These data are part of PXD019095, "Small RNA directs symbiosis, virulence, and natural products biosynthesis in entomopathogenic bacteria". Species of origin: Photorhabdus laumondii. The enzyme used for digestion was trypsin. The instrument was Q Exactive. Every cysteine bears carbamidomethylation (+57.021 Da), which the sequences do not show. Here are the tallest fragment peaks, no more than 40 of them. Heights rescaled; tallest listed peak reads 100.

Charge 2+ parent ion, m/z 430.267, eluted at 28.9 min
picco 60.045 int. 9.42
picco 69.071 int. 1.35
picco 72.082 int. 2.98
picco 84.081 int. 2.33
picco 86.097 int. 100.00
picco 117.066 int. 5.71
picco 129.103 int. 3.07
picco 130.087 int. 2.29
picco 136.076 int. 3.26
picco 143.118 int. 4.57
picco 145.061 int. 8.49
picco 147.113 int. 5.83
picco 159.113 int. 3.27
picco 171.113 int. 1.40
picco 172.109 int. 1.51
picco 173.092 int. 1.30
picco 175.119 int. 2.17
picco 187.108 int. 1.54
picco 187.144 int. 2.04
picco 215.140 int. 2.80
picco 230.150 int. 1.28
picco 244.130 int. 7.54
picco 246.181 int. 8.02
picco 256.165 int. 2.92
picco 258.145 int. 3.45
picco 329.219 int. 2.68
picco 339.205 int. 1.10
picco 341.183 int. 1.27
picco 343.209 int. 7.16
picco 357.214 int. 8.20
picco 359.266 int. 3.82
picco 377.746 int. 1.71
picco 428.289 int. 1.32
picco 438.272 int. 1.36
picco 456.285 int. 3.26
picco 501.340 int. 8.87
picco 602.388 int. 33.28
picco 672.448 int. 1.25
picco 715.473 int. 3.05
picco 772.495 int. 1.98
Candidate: SGITAALVK (99%)
Formula: C38H70N10O12
Intensity explained: 88%
Bonds covered: 7 of 8
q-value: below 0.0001
Organism: Photorhabdus laumondii
What each peak is: {"60.045": "a1", "72.082": "imm(V)", "84.081": "imm(K-NH3)", "86.097": "imm(L/I)", "117.066": "a2", "129.103": "y1-H2O", "130.087": "y1-NH3", "143.118": "int. GI-CO", "145.061": "b2", "147.113": "y1", "171.113": "int. GI", "173.092": "int. TA", "187.144": "int. IT-CO", "215.140": "int. IT", "230.150": "a3", "244.130": "int. TAA", "246.181": "y2", "256.165": "int. AAL", "258.145": "b3", "341.183": "b4-H2O", "357.214": "int. ITAA", "359.266": "y3", "377.746": "y8-H2O++", "501.340": "y5", "602.388": "y6", "715.473": "y7", "772.495": "y8"}